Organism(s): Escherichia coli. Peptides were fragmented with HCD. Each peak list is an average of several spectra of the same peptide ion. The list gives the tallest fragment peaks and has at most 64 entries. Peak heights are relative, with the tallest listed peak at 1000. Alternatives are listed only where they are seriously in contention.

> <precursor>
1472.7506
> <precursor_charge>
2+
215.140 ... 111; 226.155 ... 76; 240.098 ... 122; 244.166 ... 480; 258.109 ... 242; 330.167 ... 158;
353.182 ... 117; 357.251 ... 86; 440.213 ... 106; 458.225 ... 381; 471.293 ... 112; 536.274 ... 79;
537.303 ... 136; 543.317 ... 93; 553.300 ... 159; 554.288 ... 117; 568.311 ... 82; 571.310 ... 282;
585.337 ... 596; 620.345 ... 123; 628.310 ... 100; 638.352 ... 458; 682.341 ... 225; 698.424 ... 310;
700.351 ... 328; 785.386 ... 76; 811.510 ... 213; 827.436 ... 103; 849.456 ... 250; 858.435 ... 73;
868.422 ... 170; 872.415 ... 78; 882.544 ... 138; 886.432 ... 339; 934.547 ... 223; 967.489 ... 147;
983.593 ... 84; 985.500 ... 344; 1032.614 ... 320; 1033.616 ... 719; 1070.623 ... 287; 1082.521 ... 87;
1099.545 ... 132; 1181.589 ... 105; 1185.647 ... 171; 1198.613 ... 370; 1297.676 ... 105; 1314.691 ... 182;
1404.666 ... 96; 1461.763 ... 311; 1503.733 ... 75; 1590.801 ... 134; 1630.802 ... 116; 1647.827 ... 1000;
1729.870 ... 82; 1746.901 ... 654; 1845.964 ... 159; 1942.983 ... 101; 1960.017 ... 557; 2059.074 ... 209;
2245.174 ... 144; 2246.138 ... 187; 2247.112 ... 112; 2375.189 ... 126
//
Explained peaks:
244.166 → y2
357.251 → y3
471.293 → y4
585.337 → y5
698.424 → y6
811.510 → y7
882.544 → y8
983.593 → y9
1070.623 → y10
1185.647 → y11
1314.691 → y12
1461.763 → y13
1590.801 → y14
1647.827 → y15
1746.901 → y16
1845.964 → y17
1960.017 → y18
2059.074 → y19
2245.174 → y20
330.167 → b3
458.225 → b4
571.310 → b5
700.351 → b6
886.432 → b7
985.500 → b8
1099.545 → b9
1198.613 → b10
1297.676 → b11
1630.802 → b14
226.155 → y2-H2O
568.311 → y5-NH3
1729.870 → y16-NH3
1942.983 → y18-NH3
440.213 → b4-H2O
553.300 → b5-H2O
554.288 → b5-NH3
682.341 → b6-H2O
868.422 → b7-H2O
967.489 → b8-H2O
1082.521 → b9-NH3
1181.589 → b10-NH3
543.317 → a5
858.435 → a7
240.098 → EQ-H2O internal
258.109 → EQ internal
Call: SLEQIEWVNVVGEFEDSTALINNLPK - very high
PTMs: none
Molecular formula: C132H206N32O44
Calculated mass: 2943.4866 Da
Intensity explained: 75%
Bonds covered: 22 of 25
Protein: Transcriptional regulatory protein RcsB (rcsB, P0DMC7)
Protein positions: 22-47